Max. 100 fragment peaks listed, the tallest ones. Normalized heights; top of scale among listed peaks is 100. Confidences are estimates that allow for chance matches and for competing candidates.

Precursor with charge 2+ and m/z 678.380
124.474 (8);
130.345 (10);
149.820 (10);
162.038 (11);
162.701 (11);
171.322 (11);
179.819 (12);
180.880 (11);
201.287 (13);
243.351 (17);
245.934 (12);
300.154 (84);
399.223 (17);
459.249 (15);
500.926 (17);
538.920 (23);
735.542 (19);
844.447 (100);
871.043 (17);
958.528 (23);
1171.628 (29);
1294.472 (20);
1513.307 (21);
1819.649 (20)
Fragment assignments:
y7 844.447
y10 +DVI 1171.628
b3 +ALD 300.154
b4 +V 399.223
Candidate: ALDVIQELGLER
Reliability: high, 90%
Alternatives: none
Modifications: none
Calculated monoisotopic mass: 1354.7456 Da
Share of listed intensity explained: 43%
Measured neutral mass: 1354.745 Da

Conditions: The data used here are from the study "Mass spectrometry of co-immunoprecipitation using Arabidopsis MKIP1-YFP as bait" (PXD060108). The sample is from Arabidopsis thaliana. Sample conditions: strain: Col-0; extract: anti-YFP co-immunoprecipitate. Proteolysis: trypsin. Source instrument: Q Exactive. These are deconvoluted peaks, so an ion of higher charge, the precursor included, can appear at its 1+ m/z.